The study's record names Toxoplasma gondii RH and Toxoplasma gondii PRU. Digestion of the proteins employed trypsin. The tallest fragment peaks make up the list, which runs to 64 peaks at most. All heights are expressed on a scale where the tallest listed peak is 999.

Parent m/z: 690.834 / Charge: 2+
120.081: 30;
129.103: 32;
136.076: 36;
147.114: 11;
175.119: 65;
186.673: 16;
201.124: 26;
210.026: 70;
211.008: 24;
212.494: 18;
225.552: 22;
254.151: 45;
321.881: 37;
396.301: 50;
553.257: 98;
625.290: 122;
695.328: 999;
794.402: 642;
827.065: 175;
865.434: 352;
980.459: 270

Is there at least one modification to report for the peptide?
Yes (carbamidomethylation on C12).

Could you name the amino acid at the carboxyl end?
R = arginine.

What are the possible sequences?
ASIEDAVAAAFC(cam)R (confidence 99%)

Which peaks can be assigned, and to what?
120.081 [Imm-F], 175.119 [y1], 201.124 [internal SI], 254.151 [b3-H2O], 553.257 [y4], 695.328 [y6], 794.402 [y7], 865.434 [y8], 980.459 [y9]